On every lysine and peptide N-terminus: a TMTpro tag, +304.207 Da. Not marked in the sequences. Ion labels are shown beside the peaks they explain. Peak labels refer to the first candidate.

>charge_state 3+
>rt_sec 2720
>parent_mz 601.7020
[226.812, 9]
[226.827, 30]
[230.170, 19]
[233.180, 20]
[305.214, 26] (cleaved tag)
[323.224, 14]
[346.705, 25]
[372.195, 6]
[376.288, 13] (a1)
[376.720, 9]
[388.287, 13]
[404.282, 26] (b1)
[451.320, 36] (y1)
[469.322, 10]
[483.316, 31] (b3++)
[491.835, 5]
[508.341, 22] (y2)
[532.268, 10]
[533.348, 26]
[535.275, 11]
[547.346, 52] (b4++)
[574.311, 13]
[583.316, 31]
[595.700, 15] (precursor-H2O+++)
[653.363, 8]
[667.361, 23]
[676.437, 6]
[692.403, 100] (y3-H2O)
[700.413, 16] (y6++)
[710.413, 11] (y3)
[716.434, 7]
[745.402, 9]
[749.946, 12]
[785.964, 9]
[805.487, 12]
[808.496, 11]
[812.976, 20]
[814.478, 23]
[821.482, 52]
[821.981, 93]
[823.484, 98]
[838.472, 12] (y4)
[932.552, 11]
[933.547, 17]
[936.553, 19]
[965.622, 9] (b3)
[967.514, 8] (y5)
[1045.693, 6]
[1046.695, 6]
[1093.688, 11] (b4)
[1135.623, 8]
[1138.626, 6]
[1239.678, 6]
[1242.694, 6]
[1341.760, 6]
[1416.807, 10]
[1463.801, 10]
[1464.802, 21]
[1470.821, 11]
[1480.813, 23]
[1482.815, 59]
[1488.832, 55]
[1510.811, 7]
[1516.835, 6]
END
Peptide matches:
  VKEQW(ox)GK (confidence 0.90)
Calculated monoisotopic mass: 1802.0872 Da
Error: -1.7 ppm
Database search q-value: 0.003
Order not fixed by the main ion series: none

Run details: The proteins had been digested by trypsin. The instrument in this experiment was Orbitrap Fusion Lumos.